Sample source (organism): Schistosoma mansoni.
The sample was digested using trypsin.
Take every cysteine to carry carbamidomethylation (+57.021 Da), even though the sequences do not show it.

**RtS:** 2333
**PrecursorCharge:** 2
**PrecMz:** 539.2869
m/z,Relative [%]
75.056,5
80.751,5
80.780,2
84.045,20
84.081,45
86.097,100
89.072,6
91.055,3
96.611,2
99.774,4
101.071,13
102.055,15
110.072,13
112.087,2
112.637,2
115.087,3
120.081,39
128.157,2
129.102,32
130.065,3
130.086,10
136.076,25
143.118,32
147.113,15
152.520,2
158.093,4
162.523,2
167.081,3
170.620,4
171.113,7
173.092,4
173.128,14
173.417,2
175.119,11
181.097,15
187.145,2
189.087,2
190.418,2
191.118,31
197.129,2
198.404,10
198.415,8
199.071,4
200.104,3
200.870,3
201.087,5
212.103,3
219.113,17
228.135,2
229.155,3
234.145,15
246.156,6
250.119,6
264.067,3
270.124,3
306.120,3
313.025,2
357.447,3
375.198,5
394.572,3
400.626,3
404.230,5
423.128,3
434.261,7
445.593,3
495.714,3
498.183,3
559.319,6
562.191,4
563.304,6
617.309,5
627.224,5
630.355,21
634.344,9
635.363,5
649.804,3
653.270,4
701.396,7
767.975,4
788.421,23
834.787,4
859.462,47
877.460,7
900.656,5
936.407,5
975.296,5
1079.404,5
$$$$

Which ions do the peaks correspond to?
ion	m/z
y1	175.119
y2	246.156
y3	375.198
y5	559.319
y6	630.355
y7	701.396
y8	788.421
y9	859.462
b2	219.113
y1-NH3	158.093
a2	191.118
immonium E-H2O	84.045
immonium L/I	86.097
immonium E	102.055
immonium R-NH3	112.087
immonium F	120.081

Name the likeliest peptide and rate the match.
AFASAAALEAR
ID confidence: near certain
Alternatives: none in contention

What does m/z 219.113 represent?
m/z 219.113, ion b2, the first 2 residues (AF), charge 1+.

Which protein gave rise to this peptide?
Dipeptidyl peptidase 1 (G4VG42), residues 250 to 260.

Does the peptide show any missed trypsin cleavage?
No missed cleavages.